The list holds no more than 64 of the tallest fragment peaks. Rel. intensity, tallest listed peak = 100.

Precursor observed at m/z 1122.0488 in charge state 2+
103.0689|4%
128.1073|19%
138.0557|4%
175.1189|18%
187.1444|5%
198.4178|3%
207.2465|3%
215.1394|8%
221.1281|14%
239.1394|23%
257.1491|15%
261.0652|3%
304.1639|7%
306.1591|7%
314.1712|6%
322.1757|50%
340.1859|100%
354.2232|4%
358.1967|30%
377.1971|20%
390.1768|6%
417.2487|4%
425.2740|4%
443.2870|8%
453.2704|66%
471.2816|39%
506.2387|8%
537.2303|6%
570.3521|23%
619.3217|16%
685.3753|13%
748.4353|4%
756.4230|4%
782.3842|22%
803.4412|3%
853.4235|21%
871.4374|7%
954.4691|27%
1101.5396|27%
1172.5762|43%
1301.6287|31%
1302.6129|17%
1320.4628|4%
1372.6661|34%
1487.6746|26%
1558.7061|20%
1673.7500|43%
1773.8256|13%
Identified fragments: 128.11: a1+ | 175.12: y1+ | 187.14: TL-CO internal | 215.14: TL internal | 239.14: b2-H2O+ | 257.15: b2+ | 306.16: y2+ | 314.17: LEA internal | 340.19: b3-H2O+ | 358.20: b3+ | 377.20: y3+ | 443.29: a4+ | 453.27: b4-H2O+ | 471.28: b4+ | 506.24: y4+ | 570.35: b5+ | 619.32: y5+ | 685.38: b6+ | 782.38: y6+ | 853.42: y7+ | 871.44: b8+ | 954.47: y8+ | 1101.54: y9+ | 1172.58: y10+ | 1301.63: y11+ | 1372.67: y12+ | 1487.67: y13+ | 1558.71: y14+ | 1673.75: y15+
Putative IDs: {"[Acetyl]-LTTLVDADAEAFTAYLEAMR": "90%"}
Mods: acetylation on the N-terminus
Formula: C99H155N23O34S
Monoisotopic mass: 2242.0828 Da
Error: +0.1 ppm
Explained intensity: 82%
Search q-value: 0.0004
Species: Homo sapiens
Precursor neutral mass: 2242.083 Da
Stretches of unproven order: L1-T2

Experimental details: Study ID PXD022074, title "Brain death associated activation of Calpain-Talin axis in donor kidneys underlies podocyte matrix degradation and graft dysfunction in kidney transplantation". The sample originates from Homo sapiens. Proteins were proteolysed with trypsin. The experiment used Q Exactive HF as its mass spectrometer.